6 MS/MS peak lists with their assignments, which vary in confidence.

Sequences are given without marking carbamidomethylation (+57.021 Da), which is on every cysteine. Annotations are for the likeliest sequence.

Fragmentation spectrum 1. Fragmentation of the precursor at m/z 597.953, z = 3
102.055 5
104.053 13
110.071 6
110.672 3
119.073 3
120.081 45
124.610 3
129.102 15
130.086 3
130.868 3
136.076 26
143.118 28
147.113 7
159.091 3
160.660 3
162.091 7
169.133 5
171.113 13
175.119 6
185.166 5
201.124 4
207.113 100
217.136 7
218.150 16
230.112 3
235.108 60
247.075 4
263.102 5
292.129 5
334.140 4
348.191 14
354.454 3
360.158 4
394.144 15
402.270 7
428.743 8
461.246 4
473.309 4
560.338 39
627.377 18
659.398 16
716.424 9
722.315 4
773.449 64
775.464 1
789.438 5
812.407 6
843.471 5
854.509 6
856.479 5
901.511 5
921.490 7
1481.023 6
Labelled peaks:
147.113 y1
218.150 y2
402.270 y4
473.309 y5
560.338 y6
659.398 y7
716.424 y8
773.449 y9
235.108 b2
348.191 b3
129.102 y1-H2O
130.086 y1-NH3
201.124 y2-NH3
207.113 a2
230.112 int(SAA)
247.075 int(MD)
263.102 int(DF)
360.158 int(LMD)
394.144 int(MDF)
104.053 M immonium
120.081 F immonium
Leading candidate: SFLMDFMM(+15.99)GGVSAAIAK
Certainty: about even, 45%
Lower-ranked matches: SFLMDFM(+15.99)MGGVSAAIAK (about even, 40%); SFLM(+15.99)DFMMGGVSAAIAK (less likely, 15%)
Positional isomers that this scan does not fully resolve.
Protein: ADP/ATP translocase (Ant2, O62526)
Position in protein: 17-33
Taxon: Drosophila melanogaster

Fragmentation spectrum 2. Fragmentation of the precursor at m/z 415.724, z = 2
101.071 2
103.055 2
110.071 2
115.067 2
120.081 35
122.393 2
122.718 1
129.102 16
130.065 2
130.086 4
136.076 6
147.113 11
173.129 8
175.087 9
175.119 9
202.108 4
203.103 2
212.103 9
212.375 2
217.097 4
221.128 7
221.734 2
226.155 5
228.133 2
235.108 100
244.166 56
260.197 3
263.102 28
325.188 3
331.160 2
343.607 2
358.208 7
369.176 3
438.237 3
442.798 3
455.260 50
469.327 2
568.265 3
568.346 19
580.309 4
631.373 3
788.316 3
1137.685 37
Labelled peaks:
147.113 y1
244.166 y2
358.208 y3
455.260 y4
228.133 y4++
568.346 y5
263.102 b2
129.102 y1-H2O
130.086 y1-NH3
226.155 y2-H2O
438.237 y4-NH3
235.108 a2
212.103 int(PN)
325.188 int(LPN)
120.081 F immonium
Leading candidate: DFLPNPK
Certainty: almost certain, 99%
Modifications: none
Protein: ADP/ATP translocase (Ant2, O62526)
Position in protein: 209-215
Taxon: Drosophila melanogaster

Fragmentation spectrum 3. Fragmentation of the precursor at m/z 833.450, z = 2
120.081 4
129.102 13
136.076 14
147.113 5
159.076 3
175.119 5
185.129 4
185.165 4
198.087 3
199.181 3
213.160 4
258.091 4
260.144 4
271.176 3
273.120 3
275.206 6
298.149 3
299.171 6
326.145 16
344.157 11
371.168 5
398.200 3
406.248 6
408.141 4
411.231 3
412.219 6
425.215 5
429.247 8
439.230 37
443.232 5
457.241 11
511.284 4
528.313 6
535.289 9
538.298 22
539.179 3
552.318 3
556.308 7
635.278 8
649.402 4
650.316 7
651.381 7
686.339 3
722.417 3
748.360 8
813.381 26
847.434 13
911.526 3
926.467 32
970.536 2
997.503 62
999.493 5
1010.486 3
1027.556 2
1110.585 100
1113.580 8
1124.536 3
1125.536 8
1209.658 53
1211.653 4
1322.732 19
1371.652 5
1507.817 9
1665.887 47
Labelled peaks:
147.113 y1
275.206 y2
406.248 y3
535.289 y4
650.316 y5
813.381 y6
926.467 y7
997.503 y8
1110.585 y9
1209.658 y10
1322.732 y11
1507.817 y14
159.076 b2
273.120 b4
344.157 b5
457.241 b6
556.308 b7
129.102 y1-H2O
198.087 b3-H2O
326.145 b5-H2O
439.230 b6-H2O
538.298 b7-H2O
651.381 b8-H2O
722.417 b9-H2O
429.247 a6
528.313 a7
1665.887 precursor
185.129 int(AL)
185.165 int(LV-CO)
213.160 int(LV)
260.144 int(MK)
299.171 int(GGAL)
408.141 int(YDE)
539.179 int(YDEM)
136.076 Y immonium
Leading candidate: GTGGALVLALYDEMKK
Certainty: almost certain, 99%
Modifications: none
Protein: ADP/ATP translocase (Ant2, O62526)
Position in protein: 290-305
Taxon: Drosophila melanogaster
Apparently also in the isolation window: RFTDDIVYNPCSDYVVVIYR (3+), giving y1 175.119, b5 635.278, y5 649.402, b6 748.360, b7 847.434, b9 1124.536

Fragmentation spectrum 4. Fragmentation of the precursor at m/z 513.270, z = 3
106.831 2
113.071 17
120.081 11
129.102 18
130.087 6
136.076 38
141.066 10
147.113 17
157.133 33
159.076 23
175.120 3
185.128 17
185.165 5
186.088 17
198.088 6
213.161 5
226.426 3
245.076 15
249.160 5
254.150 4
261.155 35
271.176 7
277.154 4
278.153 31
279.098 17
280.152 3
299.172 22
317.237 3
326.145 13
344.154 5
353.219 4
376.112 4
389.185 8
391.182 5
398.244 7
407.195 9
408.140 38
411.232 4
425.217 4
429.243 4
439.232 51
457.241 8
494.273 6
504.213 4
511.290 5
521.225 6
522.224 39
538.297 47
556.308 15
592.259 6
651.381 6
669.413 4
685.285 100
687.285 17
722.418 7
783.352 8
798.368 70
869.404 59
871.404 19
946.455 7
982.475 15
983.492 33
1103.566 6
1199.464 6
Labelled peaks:
147.113 y1
278.153 y2
407.195 y3
522.224 y4
685.285 y5
798.368 y6
869.404 y7
159.076 b2
344.154 b5
457.241 b6
556.308 b7
129.102 y1-H2O
130.087 y1-NH3
389.185 y3-H2O
504.213 y4-H2O
141.066 b2-H2O
198.088 b3-H2O
326.145 b5-H2O
439.232 b6-H2O
538.297 b7-H2O
651.381 b8-H2O
722.418 b9-H2O
429.243 a6
157.133 int(AL-CO)
185.128 int(AL)
185.165 int(LV-CO)
186.088 int(GGA)
213.161 int(LV)
245.076 int(DE)
249.160 int(LY-CO)
277.154 int(LY)
279.098 int(YD)
299.172 int(GGAL)
408.140 int(YDE)
521.225 int(LYDE)
136.076 Y immonium
Leading candidate: GTGGALVLALYDEMK
Certainty: almost certain, 99%
Modifications: none
Protein: ADP/ATP translocase (Ant2, O62526)
Position in protein: 290-304
Taxon: Drosophila melanogaster

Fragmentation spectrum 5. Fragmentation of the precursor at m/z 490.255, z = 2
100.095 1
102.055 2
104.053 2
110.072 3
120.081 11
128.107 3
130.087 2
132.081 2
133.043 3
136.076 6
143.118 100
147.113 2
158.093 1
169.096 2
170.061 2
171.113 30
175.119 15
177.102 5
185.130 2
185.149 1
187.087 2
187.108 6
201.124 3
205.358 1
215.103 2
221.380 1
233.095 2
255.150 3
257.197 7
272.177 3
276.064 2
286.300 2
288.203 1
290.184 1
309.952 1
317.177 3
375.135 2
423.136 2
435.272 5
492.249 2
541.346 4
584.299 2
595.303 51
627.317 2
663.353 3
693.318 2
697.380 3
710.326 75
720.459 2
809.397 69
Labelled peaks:
175.119 y1
288.203 y2
435.272 y3
595.303 y4
710.326 y5
809.397 y6
171.113 b2
158.093 y1-NH3
143.118 a2
187.108 int(VD-CO)
215.103 int(VD)
276.064 int(DC)
375.135 int(VDC)
423.136 int(DCF)
120.081 F immonium
133.043 C(cam) immonium
Leading candidate: GIVDCFIR
Certainty: almost certain, 99%
Modifications: only the fixed ones
Protein: ADP/ATP translocase (Ant2, O62526)
Position in protein: 63-70
Taxon: Drosophila melanogaster

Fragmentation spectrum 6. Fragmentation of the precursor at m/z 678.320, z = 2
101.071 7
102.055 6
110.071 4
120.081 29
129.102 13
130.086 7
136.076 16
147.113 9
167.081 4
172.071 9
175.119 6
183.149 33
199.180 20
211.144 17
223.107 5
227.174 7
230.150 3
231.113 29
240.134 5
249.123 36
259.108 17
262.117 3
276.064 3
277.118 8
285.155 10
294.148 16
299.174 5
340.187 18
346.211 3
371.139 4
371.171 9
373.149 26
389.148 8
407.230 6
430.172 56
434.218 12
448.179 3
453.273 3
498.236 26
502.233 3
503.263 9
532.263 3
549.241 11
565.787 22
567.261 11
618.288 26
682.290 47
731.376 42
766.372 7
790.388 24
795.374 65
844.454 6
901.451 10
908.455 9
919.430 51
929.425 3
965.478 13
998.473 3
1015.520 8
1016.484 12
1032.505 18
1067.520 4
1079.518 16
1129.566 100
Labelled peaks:
147.113 y1
294.148 y2
407.230 y3
567.261 y4
682.290 y5
795.374 y6
908.455 y7
965.478 y8
1079.518 y9
277.118 b2
448.179 b4
129.102 y1-H2O
130.086 y1-NH3
230.150 y2-CH4SO
503.263 y4-CH4SO
618.288 y5-CH4SO
731.376 y6-CH4SO
844.454 y7-CH4SO
1015.520 y9-CH4SO
259.108 b2-H2O
373.149 b3-H2O
430.172 b4-H2O
102.055 a1
249.123 a2
285.155 int(NGL)
389.148 int(IDC)
502.233 int(LIDC)
120.081 F immonium
Leading candidate: EFNGLIDCLM(+15.99)K
Certainty: almost certain, 99%
Modifications: oxidation on M10
Protein: ADP/ATP translocase (Ant2, O62526)
Position in protein: 162-172
Taxon: Drosophila melanogaster
Apparently also in the isolation window: ILPLELQDMQR (2+), giving y1 175.119, b2 227.174, y3 434.218, y4 549.241, y6 790.388, y7 919.430, y9 1129.566

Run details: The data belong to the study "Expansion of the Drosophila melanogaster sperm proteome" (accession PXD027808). The biological source of the sample is Drosophila melanogaster. Digest: trypsin. Measurements were performed with Q Exactive as the instrument.